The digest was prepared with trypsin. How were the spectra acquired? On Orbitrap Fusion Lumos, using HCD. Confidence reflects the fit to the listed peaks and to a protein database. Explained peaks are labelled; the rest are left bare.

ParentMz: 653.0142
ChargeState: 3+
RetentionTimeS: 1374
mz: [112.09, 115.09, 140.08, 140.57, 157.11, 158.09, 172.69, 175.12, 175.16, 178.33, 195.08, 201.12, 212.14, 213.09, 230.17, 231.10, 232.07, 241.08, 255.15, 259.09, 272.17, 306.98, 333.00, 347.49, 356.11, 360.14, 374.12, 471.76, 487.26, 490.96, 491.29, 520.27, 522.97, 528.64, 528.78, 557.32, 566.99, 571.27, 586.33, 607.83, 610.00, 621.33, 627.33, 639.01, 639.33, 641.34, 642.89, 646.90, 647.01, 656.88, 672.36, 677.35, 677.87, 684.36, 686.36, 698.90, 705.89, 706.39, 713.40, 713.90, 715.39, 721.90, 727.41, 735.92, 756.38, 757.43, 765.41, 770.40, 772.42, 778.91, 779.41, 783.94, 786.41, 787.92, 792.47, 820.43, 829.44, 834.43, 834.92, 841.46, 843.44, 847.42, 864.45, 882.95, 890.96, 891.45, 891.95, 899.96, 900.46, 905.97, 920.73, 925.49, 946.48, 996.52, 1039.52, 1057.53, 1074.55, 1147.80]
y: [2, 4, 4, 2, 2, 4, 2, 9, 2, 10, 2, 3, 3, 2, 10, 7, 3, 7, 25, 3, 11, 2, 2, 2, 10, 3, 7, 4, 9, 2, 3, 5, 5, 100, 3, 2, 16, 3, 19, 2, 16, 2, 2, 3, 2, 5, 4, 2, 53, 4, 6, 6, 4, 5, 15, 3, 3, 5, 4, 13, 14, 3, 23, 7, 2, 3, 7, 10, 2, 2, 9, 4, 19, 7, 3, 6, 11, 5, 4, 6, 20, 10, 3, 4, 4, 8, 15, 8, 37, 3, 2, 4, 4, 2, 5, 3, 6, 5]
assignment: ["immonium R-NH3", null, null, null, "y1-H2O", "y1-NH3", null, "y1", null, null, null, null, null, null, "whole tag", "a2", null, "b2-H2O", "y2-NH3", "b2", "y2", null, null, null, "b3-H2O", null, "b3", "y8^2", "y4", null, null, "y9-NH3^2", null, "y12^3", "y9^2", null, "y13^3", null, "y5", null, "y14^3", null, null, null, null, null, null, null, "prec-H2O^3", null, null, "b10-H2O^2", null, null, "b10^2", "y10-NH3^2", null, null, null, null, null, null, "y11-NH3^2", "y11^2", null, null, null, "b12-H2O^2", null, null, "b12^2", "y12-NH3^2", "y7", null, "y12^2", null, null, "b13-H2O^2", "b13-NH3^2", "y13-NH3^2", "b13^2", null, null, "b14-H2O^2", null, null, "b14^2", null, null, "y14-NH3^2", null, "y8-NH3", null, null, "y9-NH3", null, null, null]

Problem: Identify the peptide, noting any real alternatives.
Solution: EEDIGK(tmt)NRAEVSQPR (99%)